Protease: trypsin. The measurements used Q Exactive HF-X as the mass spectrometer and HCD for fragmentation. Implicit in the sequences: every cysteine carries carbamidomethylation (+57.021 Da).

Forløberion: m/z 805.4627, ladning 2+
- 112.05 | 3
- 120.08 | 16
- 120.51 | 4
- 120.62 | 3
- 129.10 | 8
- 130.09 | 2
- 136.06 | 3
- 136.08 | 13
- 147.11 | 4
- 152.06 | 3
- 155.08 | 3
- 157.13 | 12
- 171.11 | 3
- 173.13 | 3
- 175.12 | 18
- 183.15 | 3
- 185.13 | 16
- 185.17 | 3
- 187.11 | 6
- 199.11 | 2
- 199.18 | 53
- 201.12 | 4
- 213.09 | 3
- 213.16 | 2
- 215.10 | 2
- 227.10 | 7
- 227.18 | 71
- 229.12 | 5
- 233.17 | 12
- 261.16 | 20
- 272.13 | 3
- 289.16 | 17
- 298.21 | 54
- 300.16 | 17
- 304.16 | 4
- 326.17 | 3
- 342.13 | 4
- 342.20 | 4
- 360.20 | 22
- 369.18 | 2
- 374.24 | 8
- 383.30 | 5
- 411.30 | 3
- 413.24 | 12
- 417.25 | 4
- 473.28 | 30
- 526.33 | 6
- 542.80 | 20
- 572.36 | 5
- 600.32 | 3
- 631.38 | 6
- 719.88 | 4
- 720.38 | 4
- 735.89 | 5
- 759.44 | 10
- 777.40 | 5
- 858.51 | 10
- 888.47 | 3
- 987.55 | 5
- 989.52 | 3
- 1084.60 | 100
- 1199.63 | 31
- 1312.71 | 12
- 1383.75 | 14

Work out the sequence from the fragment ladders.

The precursor m/z of 805.4627 at charge 2+ translates to a neutral mass of 1608.911 Da.

Series: y; read from: C-terminus; start: water plus a proton (19.018):
y1 175.12: +156.10 = R
y2 304.16: +129.04 = E
y3 417.25: +113.09 = L/I
y5 631.38: +214.13 = a gap, perhaps L/I + T
y6 759.44: +128.06 = Q
y7 858.51: +99.07 = V
y8 987.55: +129.04 = E
y9 1084.60: +97.05 = P
y10 1199.63: +115.03 = D
y11 1312.71: +113.08 = L/I
y12 1383.75: +71.04 = A
Remaining mass between the last y ion and MH+: 226.17 = a gap consistent with L/I + L/I

b fragments, read from the N-terminus, starting with one proton (1.007):
b2 227.18: +226.17 = a gap consistent with L/I + L/I
b3 298.21: +71.03 = A
b4 411.30: +113.09 = L/I
b5 526.33: +115.03 = D

Together the steps give <gap 226.17>ALDPEVQ<gap 214.13>LER, with each open stretch written as its mass. I and L are not distinguished.

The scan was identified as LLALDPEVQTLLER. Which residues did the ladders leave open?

226.17: LL, 226.168 by calculation
214.13: TL, 214.132 by calculation
Whole peptide: calculated 1608.909 Da, measured 1608.911.

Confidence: 99%
Interpreted peaks:
m/z 157.13: int(LA-CO)
m/z 175.12: y1
m/z 185.13: int(LA)
m/z 199.11: int(PE-CO)
m/z 199.18: a2
m/z 201.12: int(LD-CO)
m/z 213.09: int(DP)
m/z 227.10: int(PE)
m/z 227.18: b2
m/z 229.12: int(LD)
m/z 298.21: b3
m/z 300.16: int(ALD)
m/z 304.16: y2
m/z 326.17: int(LDP)
m/z 383.30: a4
m/z 411.30: b4
m/z 413.24: int(LALD)
m/z 417.25: y3
m/z 526.33: b5
m/z 542.80: y9++
m/z 600.32: y10++
m/z 631.38: y5
m/z 759.44: y6
m/z 858.51: y7
m/z 987.55: y8
m/z 1084.60: y9
m/z 1199.63: y10
m/z 1312.71: y11
m/z 1383.75: y12